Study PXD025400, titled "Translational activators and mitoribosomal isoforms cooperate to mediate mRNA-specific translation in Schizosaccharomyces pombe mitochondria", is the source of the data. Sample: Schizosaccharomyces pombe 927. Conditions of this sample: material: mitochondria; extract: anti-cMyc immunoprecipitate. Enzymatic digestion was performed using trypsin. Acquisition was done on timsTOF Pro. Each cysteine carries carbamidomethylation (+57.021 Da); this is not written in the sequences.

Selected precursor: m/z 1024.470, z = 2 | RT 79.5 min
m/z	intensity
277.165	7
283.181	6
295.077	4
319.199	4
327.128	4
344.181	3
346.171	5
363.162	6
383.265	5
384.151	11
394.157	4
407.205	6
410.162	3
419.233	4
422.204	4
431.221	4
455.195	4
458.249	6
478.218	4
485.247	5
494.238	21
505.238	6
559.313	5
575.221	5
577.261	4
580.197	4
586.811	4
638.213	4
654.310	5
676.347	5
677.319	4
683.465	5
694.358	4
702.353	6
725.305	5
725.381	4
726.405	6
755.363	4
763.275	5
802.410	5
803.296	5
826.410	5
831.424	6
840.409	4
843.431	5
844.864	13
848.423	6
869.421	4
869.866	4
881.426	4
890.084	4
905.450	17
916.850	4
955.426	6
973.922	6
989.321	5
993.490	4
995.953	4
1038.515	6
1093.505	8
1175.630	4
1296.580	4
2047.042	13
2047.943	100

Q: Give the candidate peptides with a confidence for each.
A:
1) FVIM(+15.99)M(+15.99)VSDGMGPGSLSMTR (0.99)

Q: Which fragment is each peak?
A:
* 407.205 = y3
* 494.238 = y4
* 654.310 = b5
* 676.347 = y6-18
* 677.319 = y6-17
* 694.358 = y6
* 840.409 = b7
* 844.864 = y16^2+
* 848.423 = y8
* 905.450 = y9
* 955.426 = b8
* 1093.505 = y11
* 2047.943 = p